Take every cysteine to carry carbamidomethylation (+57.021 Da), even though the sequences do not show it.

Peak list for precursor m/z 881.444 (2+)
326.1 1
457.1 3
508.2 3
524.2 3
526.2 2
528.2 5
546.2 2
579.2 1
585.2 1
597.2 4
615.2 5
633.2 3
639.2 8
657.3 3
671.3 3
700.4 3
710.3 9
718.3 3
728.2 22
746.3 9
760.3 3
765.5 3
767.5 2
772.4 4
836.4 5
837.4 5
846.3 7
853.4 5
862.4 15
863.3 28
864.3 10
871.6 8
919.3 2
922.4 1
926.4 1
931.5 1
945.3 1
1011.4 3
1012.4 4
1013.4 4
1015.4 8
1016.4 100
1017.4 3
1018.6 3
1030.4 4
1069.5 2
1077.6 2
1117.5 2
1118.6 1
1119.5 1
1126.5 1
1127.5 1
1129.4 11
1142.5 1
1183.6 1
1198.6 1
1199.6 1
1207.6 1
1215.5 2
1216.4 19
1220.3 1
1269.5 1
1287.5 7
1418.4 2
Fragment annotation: y4 524.2 | y5 671.3 | y6 772.4 | y7 919.3 | y8 1016.4 | y9 1129.4 | y10 1216.4 | y11 1287.5 | y12^2 710.3 | y13^2 760.3 | b5 546.2 | b6 633.2 | b7 746.3 | b4-H2O 457.1 | b5-H2O 528.2 | b6-H2O 615.2 | b7-H2O 728.2 | a7 718.3 | y8 13C 1017.4
Interpretation: ELTMASLPFTFDVER(+6.02) - secure
Chemical formula: C73[13C]6H122N18O25S
Monoisotopic mass: 1760.8751 Da
Cleavages seen: 10 of 14
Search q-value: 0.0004
Source protein: 5'-3' exoribonuclease 2 (XRN2, Q9H0D6)
Protein's organism: Homo sapiens
Measured neutral mass: 1760.873 Da
Residues whose order the peaks leave open: E1-L2, D12-R15

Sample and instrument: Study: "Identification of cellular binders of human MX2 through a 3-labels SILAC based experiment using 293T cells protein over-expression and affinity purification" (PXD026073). Organism(s): Homo sapiens. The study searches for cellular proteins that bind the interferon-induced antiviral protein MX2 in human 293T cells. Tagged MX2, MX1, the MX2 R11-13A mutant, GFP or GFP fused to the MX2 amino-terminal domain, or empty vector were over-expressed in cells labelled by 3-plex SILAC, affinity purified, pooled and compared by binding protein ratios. The sample: strain: 293T; material: cell lysate; extract: streptavidin affinity purification. Digestion enzyme: trypsin. Run on LTQ Orbitrap Velos. Low-resolution MS/MS; allow 0.5 m/z on fragment masses.